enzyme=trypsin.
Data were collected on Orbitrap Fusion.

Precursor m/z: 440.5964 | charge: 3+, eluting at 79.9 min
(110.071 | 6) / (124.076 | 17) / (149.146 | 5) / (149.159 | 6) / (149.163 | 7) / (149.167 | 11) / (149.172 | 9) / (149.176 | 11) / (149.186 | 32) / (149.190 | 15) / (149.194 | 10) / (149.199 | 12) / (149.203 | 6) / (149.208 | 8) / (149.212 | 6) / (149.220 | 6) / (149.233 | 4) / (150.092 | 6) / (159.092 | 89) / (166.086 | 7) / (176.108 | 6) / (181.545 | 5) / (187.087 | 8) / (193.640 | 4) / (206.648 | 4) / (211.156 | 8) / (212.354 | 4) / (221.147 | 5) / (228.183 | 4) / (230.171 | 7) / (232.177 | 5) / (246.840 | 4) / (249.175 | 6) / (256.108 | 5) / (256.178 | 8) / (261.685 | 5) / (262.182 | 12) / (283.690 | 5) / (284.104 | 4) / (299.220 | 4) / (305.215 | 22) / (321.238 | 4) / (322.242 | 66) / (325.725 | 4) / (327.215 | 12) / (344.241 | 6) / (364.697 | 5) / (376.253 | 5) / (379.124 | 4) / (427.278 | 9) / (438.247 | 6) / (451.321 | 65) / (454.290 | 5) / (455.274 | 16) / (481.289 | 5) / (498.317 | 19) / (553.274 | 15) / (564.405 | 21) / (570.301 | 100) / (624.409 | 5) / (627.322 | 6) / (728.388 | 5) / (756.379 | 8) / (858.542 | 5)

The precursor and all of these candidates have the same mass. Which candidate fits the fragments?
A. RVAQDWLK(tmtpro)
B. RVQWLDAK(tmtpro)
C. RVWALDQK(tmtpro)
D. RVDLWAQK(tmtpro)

Chosen: A (RVAQDWLK(tmtpro)). Series b and y, matched ions: 7 for A, 3 for B, 2 for C and 2 for D.

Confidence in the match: 99%
Peak assignments:
- 159.09: Imm-W
- 228.18: a2
- 256.18: b2
- 299.22: a3
- 305.22: tag ion
- 327.22: b3
- 427.28: a4
- 438.25: b4-NH3
- 451.32: y1
- 455.27: b4
- 553.27: b5-NH3
- 564.41: y2
- 570.30: b5
- 728.39: a6
- 756.38: b6